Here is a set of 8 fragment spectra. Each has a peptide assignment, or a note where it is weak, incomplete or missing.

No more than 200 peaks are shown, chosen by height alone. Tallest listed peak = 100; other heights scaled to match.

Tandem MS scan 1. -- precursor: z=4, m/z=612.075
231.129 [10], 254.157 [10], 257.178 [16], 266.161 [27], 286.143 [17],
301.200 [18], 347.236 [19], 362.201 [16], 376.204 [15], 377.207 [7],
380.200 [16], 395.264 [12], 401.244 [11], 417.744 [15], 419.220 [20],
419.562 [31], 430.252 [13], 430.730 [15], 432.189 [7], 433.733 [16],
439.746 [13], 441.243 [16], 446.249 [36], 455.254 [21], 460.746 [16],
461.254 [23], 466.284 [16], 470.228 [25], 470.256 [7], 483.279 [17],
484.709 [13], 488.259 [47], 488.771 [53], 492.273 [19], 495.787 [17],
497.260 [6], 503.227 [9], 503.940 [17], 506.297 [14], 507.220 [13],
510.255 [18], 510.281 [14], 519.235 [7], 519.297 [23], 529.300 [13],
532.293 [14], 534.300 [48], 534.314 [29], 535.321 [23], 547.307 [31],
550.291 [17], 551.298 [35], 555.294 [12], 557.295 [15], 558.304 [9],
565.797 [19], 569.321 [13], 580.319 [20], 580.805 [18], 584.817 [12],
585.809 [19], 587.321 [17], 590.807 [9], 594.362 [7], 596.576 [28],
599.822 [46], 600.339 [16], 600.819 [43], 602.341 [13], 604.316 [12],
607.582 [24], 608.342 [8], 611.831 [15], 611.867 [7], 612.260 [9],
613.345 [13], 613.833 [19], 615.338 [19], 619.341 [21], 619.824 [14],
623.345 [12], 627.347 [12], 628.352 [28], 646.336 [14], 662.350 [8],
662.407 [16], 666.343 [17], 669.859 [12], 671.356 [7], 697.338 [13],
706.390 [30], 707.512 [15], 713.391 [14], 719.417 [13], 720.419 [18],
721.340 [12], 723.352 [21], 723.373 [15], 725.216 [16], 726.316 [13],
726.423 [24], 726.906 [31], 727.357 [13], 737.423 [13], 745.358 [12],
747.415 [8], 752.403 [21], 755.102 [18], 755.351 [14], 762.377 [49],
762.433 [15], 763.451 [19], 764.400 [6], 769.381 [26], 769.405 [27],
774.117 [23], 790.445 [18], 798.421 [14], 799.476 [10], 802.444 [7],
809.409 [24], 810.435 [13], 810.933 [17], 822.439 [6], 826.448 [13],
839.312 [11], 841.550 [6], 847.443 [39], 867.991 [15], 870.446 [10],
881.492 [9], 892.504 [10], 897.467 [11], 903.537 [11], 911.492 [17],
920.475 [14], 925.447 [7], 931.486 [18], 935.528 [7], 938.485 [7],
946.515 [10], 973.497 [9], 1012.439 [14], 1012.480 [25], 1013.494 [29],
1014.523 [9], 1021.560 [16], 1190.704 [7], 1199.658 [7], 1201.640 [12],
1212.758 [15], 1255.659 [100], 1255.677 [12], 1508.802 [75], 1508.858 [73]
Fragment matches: nothing assigned
Top hit: unknown
Measured neutral mass: 2444.271 Da

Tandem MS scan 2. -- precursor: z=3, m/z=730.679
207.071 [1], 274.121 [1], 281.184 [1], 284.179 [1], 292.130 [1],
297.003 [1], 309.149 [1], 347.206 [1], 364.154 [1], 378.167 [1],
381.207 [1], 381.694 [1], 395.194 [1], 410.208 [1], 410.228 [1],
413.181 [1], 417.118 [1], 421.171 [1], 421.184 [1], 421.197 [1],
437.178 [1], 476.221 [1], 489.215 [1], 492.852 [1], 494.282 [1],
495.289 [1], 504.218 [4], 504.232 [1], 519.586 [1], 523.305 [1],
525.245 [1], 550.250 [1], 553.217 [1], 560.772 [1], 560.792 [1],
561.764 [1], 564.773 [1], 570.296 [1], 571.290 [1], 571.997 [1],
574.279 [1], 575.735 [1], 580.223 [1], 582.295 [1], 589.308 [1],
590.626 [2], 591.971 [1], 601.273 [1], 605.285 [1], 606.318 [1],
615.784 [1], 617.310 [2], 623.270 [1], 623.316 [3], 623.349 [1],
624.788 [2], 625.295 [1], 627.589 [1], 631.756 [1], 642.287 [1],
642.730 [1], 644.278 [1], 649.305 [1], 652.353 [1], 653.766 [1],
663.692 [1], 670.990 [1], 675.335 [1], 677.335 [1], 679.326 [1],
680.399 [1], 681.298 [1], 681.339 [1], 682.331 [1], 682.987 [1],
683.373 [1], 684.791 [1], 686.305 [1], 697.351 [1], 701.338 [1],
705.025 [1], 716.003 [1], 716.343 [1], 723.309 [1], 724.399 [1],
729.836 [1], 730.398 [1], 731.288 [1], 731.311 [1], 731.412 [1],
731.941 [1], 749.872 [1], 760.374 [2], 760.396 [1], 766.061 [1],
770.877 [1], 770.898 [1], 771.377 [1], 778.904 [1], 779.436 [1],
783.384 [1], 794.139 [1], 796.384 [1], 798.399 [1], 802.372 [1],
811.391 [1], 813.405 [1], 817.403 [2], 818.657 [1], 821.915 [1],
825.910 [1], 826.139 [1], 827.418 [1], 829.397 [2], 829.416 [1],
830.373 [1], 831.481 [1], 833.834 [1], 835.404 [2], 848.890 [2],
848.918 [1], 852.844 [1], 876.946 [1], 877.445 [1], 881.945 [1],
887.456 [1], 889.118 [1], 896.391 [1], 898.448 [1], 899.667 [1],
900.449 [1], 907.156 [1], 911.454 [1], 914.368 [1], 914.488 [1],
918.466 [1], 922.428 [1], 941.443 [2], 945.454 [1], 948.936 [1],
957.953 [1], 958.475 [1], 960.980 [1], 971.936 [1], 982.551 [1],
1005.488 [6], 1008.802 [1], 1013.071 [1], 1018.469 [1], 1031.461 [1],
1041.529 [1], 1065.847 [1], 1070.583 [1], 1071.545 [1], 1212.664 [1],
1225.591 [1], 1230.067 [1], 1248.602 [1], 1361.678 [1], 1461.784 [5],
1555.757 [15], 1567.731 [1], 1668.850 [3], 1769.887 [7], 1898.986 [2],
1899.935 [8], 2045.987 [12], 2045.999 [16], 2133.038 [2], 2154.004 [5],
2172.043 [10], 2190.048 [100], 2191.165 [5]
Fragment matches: precursor = 2190.048, y13 = 1555.757, y17 = 2045.987, y15 = 1769.887, y9 = 1005.488, b5-H2O = 504.218, y5 = 623.316, y14 = 1668.850, y7 = 817.403, b7 = 829.397, b6-H2O = 617.310, y18 = 2133.038, y16-NH3++ = 941.443, b15++ = 848.890, y11++ = 624.788, y6 = 760.374, b14 = 1567.731, y4 = 494.282, y11-H2O++ = 615.784, y12++ = 681.339, b7-H2O = 811.391, b17-H2O++ = 948.936, y14-H2O++ = 825.910, b16++ = 922.428, y3 = 347.206, b3 = 292.130, y11++ isotope = 625.295, y8-H2O = 900.449, b4 = 421.171, y4 isotope = 495.289, y8 = 918.466, b17++ = 957.953, b3-H2O = 274.121, y12 = 1361.678
Top hit: GSFETIH[+57.0215]IQDSTGHEFATR - moderate
Measured neutral mass: 2189.015 Da

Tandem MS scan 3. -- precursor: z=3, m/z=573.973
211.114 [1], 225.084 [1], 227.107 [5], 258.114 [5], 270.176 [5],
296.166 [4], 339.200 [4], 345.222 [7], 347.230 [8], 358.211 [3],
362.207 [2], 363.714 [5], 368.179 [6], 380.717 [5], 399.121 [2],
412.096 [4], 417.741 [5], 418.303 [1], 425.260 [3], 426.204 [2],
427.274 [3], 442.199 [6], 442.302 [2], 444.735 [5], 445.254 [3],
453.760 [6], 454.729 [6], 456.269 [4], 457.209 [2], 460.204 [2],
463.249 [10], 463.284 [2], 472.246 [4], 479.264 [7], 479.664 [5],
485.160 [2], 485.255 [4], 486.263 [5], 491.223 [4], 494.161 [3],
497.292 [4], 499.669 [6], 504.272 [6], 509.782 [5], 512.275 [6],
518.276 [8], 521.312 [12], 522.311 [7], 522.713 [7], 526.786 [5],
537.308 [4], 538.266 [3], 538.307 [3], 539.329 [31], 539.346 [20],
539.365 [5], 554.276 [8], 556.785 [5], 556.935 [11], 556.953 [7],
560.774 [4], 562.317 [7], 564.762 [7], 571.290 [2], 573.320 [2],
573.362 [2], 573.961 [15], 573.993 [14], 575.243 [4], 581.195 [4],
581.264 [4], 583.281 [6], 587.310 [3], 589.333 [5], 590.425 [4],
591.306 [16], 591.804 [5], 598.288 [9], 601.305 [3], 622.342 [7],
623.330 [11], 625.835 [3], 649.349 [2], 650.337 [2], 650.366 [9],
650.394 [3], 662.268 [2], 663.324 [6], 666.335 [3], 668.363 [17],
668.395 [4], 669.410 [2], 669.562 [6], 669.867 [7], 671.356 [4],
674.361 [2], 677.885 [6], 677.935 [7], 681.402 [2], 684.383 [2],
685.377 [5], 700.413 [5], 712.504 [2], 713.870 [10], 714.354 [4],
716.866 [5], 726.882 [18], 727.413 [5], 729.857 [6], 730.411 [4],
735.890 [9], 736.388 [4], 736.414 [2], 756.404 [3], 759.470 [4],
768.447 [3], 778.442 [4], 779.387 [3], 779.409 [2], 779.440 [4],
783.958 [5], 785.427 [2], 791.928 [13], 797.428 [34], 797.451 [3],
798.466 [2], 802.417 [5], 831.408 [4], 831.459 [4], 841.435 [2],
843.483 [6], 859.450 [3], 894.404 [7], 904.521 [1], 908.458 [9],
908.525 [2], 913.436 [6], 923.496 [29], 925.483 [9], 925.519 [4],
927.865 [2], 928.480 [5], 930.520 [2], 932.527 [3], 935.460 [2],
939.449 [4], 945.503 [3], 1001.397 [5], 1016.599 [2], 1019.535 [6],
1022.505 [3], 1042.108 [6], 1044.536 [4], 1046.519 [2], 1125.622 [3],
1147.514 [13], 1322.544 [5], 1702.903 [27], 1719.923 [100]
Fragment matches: y7 = 797.428, y5 = 539.329, b8 = 923.496, y13-NH3++ = 726.882, y6 = 668.363, b10++ = 591.306, y14++ = 791.928, y8++ = 463.249, y8 = 925.483, y8-NH3 = 908.458, y6-H2O = 650.366, y9-H2O++ = 518.276, y3 = 345.222, b4 = 479.264, y12++ = 677.885, y8-NH3++ = 454.729, b10++ isotope = 591.804, internal-TKQ = 358.211, y4-NH3 = 425.260, y7-H2O = 779.409
Top hit: HLDLSTKQEEPPVAR - very high
Chemical formula: C74H122N22O25 | Matched intensity: 24% | Backbone bonds with an ion: 8 of 14 | Measured neutral mass: 1718.897 Da

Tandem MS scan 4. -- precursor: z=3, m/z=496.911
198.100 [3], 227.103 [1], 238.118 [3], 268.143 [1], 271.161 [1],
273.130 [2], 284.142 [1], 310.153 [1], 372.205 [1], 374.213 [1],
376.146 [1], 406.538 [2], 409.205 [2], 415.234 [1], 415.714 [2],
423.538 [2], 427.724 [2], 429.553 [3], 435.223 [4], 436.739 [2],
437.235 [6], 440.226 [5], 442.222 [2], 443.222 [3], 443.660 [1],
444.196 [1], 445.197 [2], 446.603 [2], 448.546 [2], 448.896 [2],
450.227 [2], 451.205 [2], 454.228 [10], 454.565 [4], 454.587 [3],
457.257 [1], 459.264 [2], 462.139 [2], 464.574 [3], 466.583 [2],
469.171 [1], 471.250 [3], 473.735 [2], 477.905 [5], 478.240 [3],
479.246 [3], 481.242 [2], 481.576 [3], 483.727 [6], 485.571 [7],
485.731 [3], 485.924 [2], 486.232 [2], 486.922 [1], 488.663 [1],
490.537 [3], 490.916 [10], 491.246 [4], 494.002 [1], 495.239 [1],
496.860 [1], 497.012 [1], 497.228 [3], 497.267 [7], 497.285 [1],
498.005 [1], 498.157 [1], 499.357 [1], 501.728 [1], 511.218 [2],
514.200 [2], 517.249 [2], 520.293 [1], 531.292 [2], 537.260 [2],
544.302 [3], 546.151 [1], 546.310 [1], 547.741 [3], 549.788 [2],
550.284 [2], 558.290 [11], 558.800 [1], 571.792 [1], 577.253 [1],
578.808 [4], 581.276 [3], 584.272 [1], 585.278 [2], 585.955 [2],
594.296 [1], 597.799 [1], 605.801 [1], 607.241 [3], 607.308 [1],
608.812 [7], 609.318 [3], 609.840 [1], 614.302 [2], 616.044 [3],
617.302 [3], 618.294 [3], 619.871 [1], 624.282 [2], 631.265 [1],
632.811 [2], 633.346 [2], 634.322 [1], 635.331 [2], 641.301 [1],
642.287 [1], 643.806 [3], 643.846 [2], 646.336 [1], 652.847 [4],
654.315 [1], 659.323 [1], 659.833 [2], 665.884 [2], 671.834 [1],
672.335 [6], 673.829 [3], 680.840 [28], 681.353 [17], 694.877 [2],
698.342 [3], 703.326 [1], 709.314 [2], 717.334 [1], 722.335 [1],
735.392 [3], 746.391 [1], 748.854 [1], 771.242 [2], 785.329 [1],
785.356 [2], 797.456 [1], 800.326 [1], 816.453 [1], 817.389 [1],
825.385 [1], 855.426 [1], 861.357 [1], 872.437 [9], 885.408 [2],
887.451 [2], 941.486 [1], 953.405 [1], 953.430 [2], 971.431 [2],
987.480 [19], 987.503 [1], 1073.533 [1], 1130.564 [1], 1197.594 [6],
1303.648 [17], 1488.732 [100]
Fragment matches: precursor = 1488.732, y13++ = 680.840, y9 = 987.480, y12 = 1303.648, y10++ = 558.290, y13+++ = 454.228, precursor-H2O+++ = 490.916, y8 = 872.437, y11++ = 608.812, y14+++ = 477.905, y4-NH3 = 440.226, y13+++ isotope = 454.565, precursor-H2O+++ isotope = 491.246, y12+++ = 435.223, y9-NH3++ = 485.731, y11++ isotope = 609.318, y14+++ isotope = 478.240, y9-NH3++ isotope = 486.232, y8-H2O++ = 427.724, b9++ = 415.714, y4 = 457.257, y6-H2O = 641.301, y6 = 659.323, y13-H2O++ = 671.834, y6-NH3 = 642.287
Top hit: GAGSTKN[+0.9840]GRDSPGQR - very high
Chemical formula: C57H97N23O24 | Matched intensity: 49% | Backbone bonds with an ion: 9 of 14 | Measured neutral mass: 1487.711 Da

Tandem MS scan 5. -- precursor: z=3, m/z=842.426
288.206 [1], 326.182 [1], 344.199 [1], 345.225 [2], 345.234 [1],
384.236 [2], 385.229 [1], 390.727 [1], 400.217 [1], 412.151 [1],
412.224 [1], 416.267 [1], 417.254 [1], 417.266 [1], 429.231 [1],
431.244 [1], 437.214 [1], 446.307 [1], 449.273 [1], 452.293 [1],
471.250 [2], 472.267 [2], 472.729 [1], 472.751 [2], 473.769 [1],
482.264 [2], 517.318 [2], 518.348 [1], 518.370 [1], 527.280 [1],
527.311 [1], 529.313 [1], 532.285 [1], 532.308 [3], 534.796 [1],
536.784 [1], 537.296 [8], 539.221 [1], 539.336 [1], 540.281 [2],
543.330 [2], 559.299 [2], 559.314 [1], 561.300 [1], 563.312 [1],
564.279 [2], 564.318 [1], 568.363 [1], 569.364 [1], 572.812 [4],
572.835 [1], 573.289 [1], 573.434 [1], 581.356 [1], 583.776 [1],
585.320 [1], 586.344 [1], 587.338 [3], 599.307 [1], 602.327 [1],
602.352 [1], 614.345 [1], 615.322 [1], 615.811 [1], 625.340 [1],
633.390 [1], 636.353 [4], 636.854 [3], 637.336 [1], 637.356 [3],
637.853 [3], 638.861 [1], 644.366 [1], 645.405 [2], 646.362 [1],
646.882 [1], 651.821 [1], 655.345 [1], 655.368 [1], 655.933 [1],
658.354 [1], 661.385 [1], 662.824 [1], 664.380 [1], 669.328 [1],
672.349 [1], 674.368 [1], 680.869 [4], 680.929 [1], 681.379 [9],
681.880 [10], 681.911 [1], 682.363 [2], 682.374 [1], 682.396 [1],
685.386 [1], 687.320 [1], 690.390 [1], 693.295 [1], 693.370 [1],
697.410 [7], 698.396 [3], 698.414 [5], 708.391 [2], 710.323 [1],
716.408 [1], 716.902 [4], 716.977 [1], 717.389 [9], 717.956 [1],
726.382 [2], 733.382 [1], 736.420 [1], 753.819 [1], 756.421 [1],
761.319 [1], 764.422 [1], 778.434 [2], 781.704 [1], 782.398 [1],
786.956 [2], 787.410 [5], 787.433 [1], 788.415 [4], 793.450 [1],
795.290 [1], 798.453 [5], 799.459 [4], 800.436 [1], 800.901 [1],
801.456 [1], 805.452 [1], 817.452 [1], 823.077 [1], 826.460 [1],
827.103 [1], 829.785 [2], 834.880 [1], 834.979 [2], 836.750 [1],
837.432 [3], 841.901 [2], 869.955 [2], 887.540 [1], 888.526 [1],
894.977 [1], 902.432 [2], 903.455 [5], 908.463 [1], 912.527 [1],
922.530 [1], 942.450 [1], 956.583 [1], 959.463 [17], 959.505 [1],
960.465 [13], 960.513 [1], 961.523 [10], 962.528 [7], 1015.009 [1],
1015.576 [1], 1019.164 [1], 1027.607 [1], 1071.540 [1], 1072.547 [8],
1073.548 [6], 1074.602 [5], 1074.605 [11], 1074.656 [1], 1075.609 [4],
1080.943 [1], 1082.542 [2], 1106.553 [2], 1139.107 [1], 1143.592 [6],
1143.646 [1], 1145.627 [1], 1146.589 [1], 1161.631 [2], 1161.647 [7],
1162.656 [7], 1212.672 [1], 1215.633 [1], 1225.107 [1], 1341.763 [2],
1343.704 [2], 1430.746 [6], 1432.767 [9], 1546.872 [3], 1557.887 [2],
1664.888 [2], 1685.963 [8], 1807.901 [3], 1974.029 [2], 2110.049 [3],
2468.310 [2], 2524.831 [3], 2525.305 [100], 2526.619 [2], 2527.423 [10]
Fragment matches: nothing assigned
Top hit: unassigned
Measured neutral mass: 2524.256 Da

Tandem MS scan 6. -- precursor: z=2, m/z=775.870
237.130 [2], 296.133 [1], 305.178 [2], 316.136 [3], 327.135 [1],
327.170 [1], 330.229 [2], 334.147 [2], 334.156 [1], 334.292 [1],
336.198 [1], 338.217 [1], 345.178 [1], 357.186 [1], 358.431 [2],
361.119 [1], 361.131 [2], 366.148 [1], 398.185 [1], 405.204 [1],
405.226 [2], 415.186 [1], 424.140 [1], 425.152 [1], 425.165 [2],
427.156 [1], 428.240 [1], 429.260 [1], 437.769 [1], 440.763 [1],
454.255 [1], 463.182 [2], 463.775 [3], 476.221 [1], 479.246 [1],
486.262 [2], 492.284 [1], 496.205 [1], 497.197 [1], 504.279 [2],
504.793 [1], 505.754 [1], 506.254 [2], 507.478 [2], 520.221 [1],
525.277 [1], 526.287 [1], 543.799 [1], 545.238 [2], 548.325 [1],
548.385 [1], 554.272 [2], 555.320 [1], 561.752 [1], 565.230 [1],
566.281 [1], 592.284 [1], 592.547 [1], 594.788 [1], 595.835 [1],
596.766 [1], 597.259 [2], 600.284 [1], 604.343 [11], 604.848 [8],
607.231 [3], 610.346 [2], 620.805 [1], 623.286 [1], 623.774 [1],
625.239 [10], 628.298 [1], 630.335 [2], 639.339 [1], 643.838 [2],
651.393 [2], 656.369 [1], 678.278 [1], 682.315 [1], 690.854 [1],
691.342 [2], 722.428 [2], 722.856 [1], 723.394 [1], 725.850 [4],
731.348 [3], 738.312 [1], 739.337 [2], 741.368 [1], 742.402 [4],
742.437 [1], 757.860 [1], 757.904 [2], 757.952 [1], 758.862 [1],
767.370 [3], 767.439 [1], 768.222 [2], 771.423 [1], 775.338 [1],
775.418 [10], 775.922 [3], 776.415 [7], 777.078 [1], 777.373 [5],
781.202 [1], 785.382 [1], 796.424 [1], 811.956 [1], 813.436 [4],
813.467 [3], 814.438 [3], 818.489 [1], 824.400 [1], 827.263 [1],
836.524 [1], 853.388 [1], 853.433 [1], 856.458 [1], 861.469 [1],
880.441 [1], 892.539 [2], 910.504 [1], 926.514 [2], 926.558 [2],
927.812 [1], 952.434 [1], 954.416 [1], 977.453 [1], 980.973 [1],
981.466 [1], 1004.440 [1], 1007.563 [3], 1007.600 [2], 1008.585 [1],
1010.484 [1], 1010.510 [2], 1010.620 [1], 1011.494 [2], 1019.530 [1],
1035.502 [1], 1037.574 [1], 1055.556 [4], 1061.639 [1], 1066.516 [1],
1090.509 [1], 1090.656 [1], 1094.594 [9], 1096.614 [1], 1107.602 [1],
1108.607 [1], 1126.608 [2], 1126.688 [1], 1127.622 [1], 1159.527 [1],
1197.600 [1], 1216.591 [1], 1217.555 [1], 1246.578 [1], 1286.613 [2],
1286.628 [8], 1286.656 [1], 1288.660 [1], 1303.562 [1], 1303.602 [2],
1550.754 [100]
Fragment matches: b5 = 625.239, y6 = 742.402, y9 = 1055.556, y7 = 813.436, b5-H2O = 607.231, precursor-NH3++ = 767.370, y7 isotope = 814.438, a2 = 237.130, y10 = 1126.608, y11 = 1286.613, y8 = 926.514, b11 = 1303.562, b6 = 738.312, b3 = 425.152
Top hit: TYC[+57.0215]AEIAH[+57.0215]NVSTK - very low
Measured neutral mass: 1549.725 Da

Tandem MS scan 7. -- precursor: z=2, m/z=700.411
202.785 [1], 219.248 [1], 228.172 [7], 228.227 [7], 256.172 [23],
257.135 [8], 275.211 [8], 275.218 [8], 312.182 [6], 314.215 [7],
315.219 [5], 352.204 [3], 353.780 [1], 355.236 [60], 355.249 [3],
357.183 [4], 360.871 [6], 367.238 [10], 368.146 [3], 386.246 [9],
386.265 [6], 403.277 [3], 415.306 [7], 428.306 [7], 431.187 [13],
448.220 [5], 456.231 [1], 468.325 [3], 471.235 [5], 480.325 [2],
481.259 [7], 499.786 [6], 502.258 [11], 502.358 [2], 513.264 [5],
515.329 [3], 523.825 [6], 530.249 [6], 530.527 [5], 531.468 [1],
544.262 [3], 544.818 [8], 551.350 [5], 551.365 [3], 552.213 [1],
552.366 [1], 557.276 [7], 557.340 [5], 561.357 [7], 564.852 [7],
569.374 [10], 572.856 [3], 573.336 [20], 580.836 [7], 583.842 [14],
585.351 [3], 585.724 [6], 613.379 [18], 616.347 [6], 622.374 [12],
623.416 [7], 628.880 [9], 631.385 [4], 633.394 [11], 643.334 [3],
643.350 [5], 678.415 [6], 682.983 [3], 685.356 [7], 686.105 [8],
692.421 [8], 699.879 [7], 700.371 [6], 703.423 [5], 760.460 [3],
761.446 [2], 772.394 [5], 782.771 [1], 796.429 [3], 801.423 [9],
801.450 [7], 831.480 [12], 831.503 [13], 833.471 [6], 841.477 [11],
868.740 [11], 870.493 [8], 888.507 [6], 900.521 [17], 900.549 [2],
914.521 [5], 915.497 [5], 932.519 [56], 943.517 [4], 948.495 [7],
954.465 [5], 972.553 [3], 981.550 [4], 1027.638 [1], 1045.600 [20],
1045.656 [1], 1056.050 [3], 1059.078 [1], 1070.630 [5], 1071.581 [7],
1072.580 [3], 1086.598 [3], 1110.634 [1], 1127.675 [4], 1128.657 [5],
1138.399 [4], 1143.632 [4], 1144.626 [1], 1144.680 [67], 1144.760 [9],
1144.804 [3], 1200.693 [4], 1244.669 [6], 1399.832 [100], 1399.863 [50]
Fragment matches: precursor = 1399.832, y10 = 1144.680, b3 = 355.236, y8 = 932.519, b2 = 256.172, y9 = 1045.600, y5-H2O = 613.379, y11++ = 622.374, b5 = 569.374, y3-NH3 = 386.246, y2 = 275.211, a2 = 228.172, y8-NH3 = 915.497, y5 = 631.385, b5-H2O = 551.365, b4 = 468.325, b5-H2O isotope = 552.366
Top hit: [+57.0215]-VVVLTAEEVQKK - moderate
Measured neutral mass: 1398.807 Da

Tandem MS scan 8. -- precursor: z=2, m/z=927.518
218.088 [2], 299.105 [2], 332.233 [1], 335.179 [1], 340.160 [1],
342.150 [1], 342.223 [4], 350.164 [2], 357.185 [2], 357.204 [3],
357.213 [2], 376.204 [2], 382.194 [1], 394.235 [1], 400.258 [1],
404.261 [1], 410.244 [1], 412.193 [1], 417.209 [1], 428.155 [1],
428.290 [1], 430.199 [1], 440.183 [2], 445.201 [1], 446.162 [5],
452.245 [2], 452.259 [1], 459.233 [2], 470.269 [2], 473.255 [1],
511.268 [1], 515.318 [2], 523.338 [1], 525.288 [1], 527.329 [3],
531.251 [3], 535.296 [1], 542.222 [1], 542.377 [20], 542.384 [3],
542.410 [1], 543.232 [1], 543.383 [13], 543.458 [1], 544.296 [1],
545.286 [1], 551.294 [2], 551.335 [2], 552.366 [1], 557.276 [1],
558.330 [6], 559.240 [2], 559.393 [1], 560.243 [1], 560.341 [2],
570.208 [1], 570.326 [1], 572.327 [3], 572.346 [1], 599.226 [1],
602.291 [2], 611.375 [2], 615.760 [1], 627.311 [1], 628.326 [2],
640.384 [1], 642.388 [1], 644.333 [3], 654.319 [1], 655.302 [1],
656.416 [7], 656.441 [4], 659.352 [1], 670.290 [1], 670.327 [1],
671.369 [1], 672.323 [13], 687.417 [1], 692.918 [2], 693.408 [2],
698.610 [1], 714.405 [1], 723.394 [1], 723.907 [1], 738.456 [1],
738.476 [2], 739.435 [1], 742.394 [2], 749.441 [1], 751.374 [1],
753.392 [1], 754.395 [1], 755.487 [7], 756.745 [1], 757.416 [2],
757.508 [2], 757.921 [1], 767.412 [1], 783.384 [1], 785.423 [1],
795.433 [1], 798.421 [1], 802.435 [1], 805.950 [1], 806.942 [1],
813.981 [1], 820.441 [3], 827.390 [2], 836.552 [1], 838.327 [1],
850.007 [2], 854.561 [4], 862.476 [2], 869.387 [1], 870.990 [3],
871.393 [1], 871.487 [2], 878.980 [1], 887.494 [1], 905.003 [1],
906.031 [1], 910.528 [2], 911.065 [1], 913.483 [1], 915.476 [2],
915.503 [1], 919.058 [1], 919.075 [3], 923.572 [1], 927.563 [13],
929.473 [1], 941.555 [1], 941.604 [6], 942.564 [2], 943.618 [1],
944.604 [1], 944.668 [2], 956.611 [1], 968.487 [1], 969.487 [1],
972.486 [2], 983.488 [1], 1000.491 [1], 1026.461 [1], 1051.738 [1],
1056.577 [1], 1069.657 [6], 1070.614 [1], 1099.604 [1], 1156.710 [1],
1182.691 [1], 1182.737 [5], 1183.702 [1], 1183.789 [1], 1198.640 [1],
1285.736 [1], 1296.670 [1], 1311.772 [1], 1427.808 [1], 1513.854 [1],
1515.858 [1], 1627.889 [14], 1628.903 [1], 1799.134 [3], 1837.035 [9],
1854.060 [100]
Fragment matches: precursor = 1854.060, y4 = 542.377, y14 = 1627.889, b6 = 672.323, y6 = 755.487, y5 = 656.416, y8 = 941.604, y9 = 1069.657, y10 = 1182.737, y7 = 854.561, y15++ = 870.990, a6 = 644.333, y13++ = 757.416, y15-NH3++ = 862.476, y15++ isotope = 871.487, b9 = 1000.491, y2 = 332.233, b7 = 785.423, b8 = 913.483, b9-NH3 = 983.488, y11 = 1311.772, b6-NH3 = 655.302, internal-INSD = 430.199, y8-H2O = 923.572, b4-H2O = 410.244, y6-NH3 = 738.456, y3-NH3 = 428.290, b7-H2O = 767.412, b11 = 1198.640, internal-SDEI = 445.201, y13++ isotope = 757.921, y13 = 1513.854, y14 isotope = 1628.903, b6-H2O = 654.319
Top hit: IINSDEIQSVVNPIK[+57.0215]K - moderate
Measured neutral mass: 1853.021 Da

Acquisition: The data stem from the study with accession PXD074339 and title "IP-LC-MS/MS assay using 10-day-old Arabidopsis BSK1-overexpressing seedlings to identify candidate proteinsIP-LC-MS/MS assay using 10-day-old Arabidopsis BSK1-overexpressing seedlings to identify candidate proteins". Biological source: Arabidopsis thaliana. Sample conditions: material: seedlings; time: 10 days; extract: anti-GFP immunoprecipitation. Protein digestion was performed with trypsin. The spectra come from timsTOF Pro, and fragmentation was by CID.